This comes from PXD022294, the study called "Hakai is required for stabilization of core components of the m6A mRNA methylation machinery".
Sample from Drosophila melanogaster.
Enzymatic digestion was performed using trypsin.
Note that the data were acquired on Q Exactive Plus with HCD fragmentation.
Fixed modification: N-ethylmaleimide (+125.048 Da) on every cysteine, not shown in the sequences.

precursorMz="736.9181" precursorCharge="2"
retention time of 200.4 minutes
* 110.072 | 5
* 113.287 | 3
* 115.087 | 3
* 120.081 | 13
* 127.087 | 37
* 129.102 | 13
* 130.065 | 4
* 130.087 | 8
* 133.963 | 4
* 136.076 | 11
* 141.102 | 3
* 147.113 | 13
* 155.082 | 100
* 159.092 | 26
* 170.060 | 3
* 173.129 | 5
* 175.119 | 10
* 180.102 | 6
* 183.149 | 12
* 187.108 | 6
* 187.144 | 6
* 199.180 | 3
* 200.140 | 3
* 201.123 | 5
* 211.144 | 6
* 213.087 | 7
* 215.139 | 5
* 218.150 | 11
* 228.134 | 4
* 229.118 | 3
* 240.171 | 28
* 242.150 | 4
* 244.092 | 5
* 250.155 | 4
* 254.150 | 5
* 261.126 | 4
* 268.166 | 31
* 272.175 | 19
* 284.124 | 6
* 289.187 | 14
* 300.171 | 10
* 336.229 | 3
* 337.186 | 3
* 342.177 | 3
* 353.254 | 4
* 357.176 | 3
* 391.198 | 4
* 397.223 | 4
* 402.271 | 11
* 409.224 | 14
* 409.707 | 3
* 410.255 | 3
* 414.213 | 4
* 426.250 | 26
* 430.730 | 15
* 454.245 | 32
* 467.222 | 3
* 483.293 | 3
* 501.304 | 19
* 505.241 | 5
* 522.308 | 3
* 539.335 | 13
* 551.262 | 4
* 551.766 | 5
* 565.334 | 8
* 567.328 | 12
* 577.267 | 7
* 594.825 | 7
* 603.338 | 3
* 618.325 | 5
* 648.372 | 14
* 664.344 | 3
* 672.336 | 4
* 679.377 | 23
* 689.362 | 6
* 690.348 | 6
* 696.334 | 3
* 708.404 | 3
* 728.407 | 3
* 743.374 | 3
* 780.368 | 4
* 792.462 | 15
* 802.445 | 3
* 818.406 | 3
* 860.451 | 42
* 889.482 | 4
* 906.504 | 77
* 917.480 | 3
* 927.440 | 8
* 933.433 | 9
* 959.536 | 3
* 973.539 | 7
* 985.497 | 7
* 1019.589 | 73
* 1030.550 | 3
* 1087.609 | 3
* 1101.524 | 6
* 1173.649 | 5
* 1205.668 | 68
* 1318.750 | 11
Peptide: GPIWININYLAAK (prob. 99%)
Mods: none; Mass error: +2.0 ppm; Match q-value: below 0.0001; Measured neutral mass: 1471.822 Da
Assigned peaks:
* 127.087 = a2
* 129.102 = y1-H2O
* 130.087 = y1-NH3
* 136.076 = Imm-Y
* 147.113 = y1
* 155.082 = b2
* 159.092 = Imm-W
* 183.149 = internal PI-CO
* 200.140 = y2-H2O
* 201.123 = y2-NH3
* 211.144 = internal PI
* 218.150 = y2
* 228.134 = internal IN
* 240.171 = a3
* 250.155 = b3-H2O
* 268.166 = b3
* 272.175 = internal IW-CO
* 289.187 = y3
* 300.171 = internal IW
* 342.177 = internal NIN
* 391.198 = internal INY
* 397.223 = internal PIW
* 402.271 = y4
* 414.213 = internal WIN
* 426.250 = a4
* 454.245 = b4
* 505.241 = internal NINY
* 539.335 = a5
* 565.334 = y5
* 567.328 = b5
* 594.825 = y10-NH3^2+
* 603.338 = y10^2+
* 664.344 = b6-NH3
* 679.377 = y6
* 708.404 = y12^2+
* 728.407 = parent-NH3^2+
* 792.462 = y7
* 889.482 = y8-NH3
* 906.504 = y8
* 1019.589 = y9
* 1205.668 = y10
* 1318.750 = y11